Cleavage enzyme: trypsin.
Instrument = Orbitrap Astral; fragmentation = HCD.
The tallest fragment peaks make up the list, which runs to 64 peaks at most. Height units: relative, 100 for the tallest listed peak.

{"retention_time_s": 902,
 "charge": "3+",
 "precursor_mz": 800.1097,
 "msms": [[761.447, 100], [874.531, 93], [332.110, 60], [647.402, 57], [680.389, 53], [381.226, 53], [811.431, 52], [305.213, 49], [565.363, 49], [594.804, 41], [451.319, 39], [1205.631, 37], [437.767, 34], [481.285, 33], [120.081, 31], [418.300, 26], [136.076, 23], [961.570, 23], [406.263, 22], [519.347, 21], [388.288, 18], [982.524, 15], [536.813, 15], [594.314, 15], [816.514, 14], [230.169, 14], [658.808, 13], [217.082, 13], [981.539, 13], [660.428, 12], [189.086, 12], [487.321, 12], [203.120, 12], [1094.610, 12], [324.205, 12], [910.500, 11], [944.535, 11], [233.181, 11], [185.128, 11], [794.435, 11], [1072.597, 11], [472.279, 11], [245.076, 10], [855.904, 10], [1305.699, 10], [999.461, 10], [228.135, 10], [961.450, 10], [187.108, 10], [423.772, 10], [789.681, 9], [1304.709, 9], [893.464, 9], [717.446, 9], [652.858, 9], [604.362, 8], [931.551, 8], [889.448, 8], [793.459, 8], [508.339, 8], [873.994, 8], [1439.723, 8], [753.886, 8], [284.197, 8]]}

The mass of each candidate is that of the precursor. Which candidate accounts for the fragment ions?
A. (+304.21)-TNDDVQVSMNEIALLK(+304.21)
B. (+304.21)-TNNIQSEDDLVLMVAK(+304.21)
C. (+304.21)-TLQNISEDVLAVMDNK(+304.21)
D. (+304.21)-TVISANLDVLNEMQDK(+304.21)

Candidate C, (+304.21)-TLQNISEDVLAVMDNK(+304.21). b and y ions matched in the spectrum: 2 for A, 2 for B, 15 for C and 2 for D.

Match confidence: 99%
Labelled peaks: y1 at 451.319, y2 at 565.363, y3 at 680.389, y4 at 811.431, y5 at 910.500, y6 at 981.539, y7 at 1094.610, b1 at 406.263, b2 at 519.347, b3 at 647.402, b4 at 761.447, b5 at 874.531, b6 at 961.570, b8 at 1205.631, b9 at 1304.709, y5-NH3 at 893.464, y11-H2O^2 at 753.886, b6-NH3 at 944.535, b7-H2O at 1072.597, precursor-NH3^3 at 794.435, int. LA at 185.128, int. SE-CO at 189.086, int. SE at 217.082, int. NI at 228.135, int. ED at 245.076, int. VLA at 284.197, int. SED at 332.110, intact tag at 305.213